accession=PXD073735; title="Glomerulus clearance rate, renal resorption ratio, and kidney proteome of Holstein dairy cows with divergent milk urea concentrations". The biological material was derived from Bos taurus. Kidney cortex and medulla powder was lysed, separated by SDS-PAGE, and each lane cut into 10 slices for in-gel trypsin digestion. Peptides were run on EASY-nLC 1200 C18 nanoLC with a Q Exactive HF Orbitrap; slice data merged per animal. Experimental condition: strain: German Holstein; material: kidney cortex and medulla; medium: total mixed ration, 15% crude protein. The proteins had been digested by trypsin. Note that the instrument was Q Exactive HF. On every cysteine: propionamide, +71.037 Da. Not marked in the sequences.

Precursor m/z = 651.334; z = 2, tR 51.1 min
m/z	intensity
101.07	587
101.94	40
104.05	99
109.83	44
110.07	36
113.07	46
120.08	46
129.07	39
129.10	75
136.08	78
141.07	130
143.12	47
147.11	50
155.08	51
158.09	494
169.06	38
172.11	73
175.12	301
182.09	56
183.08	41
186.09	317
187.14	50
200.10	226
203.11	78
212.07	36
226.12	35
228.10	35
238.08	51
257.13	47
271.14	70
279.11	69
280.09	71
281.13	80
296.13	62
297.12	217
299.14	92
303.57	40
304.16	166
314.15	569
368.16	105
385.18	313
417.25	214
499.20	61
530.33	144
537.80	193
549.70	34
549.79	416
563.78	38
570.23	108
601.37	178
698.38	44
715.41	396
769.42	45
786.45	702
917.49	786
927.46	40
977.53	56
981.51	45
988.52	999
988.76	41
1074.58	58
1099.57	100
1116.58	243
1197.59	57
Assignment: NAQAMANALLER
Confidence in the match: 99%
PTMs: none; Monoisotopic mass: 1300.6558 Da; Intensity explained: 80%; Cleavages seen: 10 of 11; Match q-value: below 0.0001; From protein: Serine hydroxymethyltransferase, mitochondrial (SHMT2, Q3SZ20); Taxon: Bos taurus; Residues the ladder does not order: N1-A2
Matched peaks:
101.07,imm. Q
104.05,imm. M
158.09,a2
169.06,b2-NH3
172.11,int. AQ-CO
175.12,y1
186.09,b2
200.10,int. AQ
257.13,int. ANA
271.14,int. AQA
296.13,b3-H2O
297.12,b3-NH3
304.16,y2
314.15,b3
368.16,b4-NH3
385.18,b4
417.25,y3
499.20,b5-NH3
530.33,y4
549.79,y10-H2O 2+
570.23,b6-NH3
601.37,y5
698.38,y6-NH3
715.41,y6
769.42,y7-NH3
786.45,y7
917.49,y8
988.52,y9
1099.57,y10-NH3
1116.58,y10